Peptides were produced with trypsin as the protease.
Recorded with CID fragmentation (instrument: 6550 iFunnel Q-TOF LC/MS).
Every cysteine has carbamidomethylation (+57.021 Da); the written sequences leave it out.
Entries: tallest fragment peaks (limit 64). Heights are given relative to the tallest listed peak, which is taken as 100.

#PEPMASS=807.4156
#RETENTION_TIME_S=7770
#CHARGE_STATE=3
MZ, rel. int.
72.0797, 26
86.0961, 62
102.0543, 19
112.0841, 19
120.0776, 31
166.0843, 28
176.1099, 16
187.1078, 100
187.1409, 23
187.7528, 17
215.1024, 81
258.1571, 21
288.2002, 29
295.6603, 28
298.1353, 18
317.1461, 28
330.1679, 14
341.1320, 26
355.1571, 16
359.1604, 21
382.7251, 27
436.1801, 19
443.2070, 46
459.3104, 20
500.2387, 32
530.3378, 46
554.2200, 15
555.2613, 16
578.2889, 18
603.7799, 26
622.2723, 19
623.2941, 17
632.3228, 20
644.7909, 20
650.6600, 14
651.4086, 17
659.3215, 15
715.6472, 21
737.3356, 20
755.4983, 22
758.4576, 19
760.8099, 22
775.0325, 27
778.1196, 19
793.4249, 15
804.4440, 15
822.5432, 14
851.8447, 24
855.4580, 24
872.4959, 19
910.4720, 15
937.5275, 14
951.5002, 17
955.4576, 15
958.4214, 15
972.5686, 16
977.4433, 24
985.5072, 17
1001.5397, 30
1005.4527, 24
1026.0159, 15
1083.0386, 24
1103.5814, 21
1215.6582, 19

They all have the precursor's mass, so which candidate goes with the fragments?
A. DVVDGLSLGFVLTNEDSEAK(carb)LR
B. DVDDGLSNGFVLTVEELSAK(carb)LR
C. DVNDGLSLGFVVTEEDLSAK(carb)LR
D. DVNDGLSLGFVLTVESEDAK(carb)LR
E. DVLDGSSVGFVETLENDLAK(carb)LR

E (DVLDGSSVGFVETLENDLAK(carb)LR).

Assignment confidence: 90%
Peak annotations: 72.0797 (imm(V)), 86.0961 (imm(L/I)), 102.0543 (imm(E)), 187.1078 (a2), 215.1024 (b2), 288.2002 (y2), 330.1679 (int(VET)), 443.2070 (b4), 459.3104 (y3), 500.2387 (b5), 530.3378 (y4), 758.4576 (y6), 855.4580 (y7-NH3), 872.4959 (y7), 977.4433 (b10), 1001.5397 (y8), 1103.5814 (y20 2+), 1215.6582 (y10)